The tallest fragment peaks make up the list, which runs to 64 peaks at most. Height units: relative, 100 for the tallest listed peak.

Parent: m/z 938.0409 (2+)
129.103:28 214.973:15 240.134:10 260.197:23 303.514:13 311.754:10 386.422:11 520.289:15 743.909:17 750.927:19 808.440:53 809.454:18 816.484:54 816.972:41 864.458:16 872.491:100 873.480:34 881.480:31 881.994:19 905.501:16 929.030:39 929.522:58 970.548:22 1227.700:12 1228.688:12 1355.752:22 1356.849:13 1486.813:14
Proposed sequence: KDKTLLRDEKKMEKL (confident, 99%)
PTMs: none; Calculated monoisotopic mass: 1874.0659 Da; Precursor mass error: +0.7 ppm; Bonds covered: 7 of 14; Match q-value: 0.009; Protein: Talin-1 (TLN1, Q9Y490); Species: Homo sapiens; Precursor neutral mass: 1874.067 Da
Matched peaks:
- y2, 260.197
- y4, 520.289
- y12-NH3^2, 743.909
- b13^2, 808.440
- y13^2, 816.484
- b14^2, 872.491
- y7, 905.501
- parent-H2O^2, 929.030
- parent-NH3^2, 929.522
- b10, 1227.700
- b12, 1486.813

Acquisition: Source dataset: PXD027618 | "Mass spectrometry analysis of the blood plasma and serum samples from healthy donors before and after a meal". Sample species: Homo sapiens. Healthy donors gave serum before a meal and 3, 5, 7 and 9 h after a meal to follow how microbiota-derived (non-human) peptides in the bloodstream change over time after food intake. Serum peptidomes were searched against a combined human and human-microbiota protein database. Sample details: material: blood serum; clinical group: healthy; extract: endogenous peptides (below 10 kDa ultrafiltrate, C18 desalted). Protease treatment was omitted before the peptides were measured. The measurements were made on Q Exactive HF.